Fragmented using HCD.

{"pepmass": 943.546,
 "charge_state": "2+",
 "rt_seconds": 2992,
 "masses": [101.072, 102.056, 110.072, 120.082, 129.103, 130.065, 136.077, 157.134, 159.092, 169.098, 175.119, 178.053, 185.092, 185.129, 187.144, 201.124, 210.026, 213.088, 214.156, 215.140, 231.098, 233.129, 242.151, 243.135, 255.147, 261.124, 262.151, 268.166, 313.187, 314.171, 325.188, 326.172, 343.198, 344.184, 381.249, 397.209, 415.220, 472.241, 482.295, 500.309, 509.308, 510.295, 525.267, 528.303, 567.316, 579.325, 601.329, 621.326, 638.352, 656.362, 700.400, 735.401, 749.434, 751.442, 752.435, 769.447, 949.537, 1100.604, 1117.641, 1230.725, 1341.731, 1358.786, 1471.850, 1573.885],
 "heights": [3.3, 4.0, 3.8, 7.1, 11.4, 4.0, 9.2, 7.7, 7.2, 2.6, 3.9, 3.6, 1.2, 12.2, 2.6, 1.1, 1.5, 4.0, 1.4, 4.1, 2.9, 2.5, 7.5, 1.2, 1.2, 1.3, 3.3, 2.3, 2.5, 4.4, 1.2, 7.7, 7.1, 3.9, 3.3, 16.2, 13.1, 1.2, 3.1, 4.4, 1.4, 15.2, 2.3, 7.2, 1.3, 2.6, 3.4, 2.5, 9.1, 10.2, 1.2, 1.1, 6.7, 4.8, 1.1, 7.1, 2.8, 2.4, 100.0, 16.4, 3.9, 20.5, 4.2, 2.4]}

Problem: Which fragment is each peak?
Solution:
- 175.12: y1
- 262.15: y2
- 579.33: y5
- 749.43: y7
- 1117.64: y11
- 1230.73: y12
- 1358.79: y13
- 185.13: b2
- 314.17: b3
- 415.22: b4
- 528.30: b5
- 656.36: b6
- 769.45: b7
- 1100.60: y11-NH3
- 397.21: b4-H2O
- 510.30: b5-H2O
- 638.35: b6-H2O
- 751.44: b7-H2O
- 157.13: a2
- 500.31: a5
- 169.10: internal-PA
- 187.14: internal-TI-CO
- 201.12: internal-SL
- 213.09: internal-ET-H2O
- 214.16: internal-IQ-CO
- 215.14: internal-TI
- 231.10: internal-ET
- 242.15: internal-IQ
- 243.14: internal-LE
- 325.19: internal-TIQ-H2O
- 326.17: internal-LET-H2O
- 343.20: internal-TIQ
- 344.18: internal-LET
- 472.24: internal-ETIQ
- 101.07: imm Q
- 102.06: imm E
- 120.08: imm F

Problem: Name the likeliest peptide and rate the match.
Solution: ALETIQIPASLGLGFISR
P(correct): 99%
Also possible: none found

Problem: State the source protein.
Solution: Unconventional myosin-Va (MYO5A, Q9Y4I1), residues 1837 to 1854.

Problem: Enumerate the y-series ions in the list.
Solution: y1, y2, y5, y7, y11, y12 and y13.

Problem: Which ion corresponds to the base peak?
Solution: The peak at m/z 1117.641 belongs to y11, i.e. the last 11 residues (PASLGLGFISR), charge 1+.